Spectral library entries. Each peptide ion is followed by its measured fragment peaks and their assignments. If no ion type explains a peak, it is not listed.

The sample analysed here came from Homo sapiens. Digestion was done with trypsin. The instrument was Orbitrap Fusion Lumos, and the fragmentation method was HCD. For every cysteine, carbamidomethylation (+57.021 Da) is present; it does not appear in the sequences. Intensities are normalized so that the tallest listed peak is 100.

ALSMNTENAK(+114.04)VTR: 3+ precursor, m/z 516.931
157.1328	100	a2
175.1185	30	y1
185.1288	32	b2
344.7084	18	y5 2+
375.2353	32	y3
573.7950	23	y9 2+
802.4553	53	y6
931.4844	43	y7
1032.5339	47	y8
1146.5895	48	y9
Match probability: 99%

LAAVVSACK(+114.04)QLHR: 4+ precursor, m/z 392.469
133.0428	10	imm(C(cam))
157.1331	42	a2
175.1185	100	y1
185.1284	39	b2
242.1500	16	AAV internal
256.1650	47	b3
312.1772	48	y2
327.2390	17	a4
355.2330	10	b4
425.2625	26	y3
478.2495	35	y6 2+
513.7670	25	y7 2+
553.3215	39	y4
557.2845	53	y8 2+
606.8190	22	y9 2+
795.4577	25	y5
955.4904	20	y6
1026.5266	10	y7
1113.5555	16	y8
Match probability: 99%

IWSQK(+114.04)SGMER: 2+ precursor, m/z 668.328
175.1186	7	y1
272.1752	21	a2
300.1706	23	b2
458.2341	7	SQK(+114.04) internal
466.7222	7	y7-NH3 2+
492.2272	10	y4
509.7426	8	y8-H2O 2+
518.7449	13	y8 2+
579.2570	34	y5
602.7797	7	y9-H2O 2+
611.7878	39	y9 2+
659.3186	10	precursor-H2O 2+
821.3967	30	y6
949.4512	14	y7
1018.4789	7	y8-H2O
1036.4839	100	y8
1222.5470	10	y9
Match probability: 99%

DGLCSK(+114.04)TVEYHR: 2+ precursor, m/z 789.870
175.1189	35	y1
258.1460	21	a3
286.1405	31	b3
475.2413	66	y3
604.2842	64	y4
647.3036	48	y9 2+
703.3572	44	y5
732.3624	76	y11 2+
780.8712	50	precursor-H2O 2+
804.4024	98	y6
1046.5394	44	y7
1133.5696	100	y8
Match probability: 99%